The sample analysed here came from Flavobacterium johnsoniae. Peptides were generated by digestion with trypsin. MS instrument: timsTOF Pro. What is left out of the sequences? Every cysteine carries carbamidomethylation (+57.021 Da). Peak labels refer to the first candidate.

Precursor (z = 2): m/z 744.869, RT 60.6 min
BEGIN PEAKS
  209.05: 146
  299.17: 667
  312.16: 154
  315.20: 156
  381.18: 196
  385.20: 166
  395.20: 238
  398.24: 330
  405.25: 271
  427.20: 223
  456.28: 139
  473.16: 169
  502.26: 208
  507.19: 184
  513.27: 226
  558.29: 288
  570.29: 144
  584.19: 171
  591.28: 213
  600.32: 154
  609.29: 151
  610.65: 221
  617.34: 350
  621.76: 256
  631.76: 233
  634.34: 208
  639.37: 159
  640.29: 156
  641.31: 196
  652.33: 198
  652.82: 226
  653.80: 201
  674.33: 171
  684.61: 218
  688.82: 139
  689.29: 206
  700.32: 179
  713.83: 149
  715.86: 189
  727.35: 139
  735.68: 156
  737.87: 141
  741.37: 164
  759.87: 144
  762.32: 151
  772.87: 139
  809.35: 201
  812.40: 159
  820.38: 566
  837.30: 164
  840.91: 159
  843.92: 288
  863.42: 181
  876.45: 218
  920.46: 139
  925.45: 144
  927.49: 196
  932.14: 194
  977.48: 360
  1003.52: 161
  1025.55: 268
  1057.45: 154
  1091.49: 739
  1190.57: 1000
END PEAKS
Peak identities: 315.20 (y3) | 558.29 (y5) | 820.38 (y7) | 1091.49 (y10) | 1190.57 (y11) | 652.33 (y12^2) | 299.17 (b3) | 398.24 (b4) | 513.27 (b5) | 570.29 (b6) | 385.20 (internal-LVDG)
Sequences that fit:
  NALVDGVFDENPAK: very high, 99%
Formula: C65H101N17O23; Taxon: Flavobacterium johnsoniae; Stretches of unproven order: N1-A2, F8-D9, E10-N11, P12-K14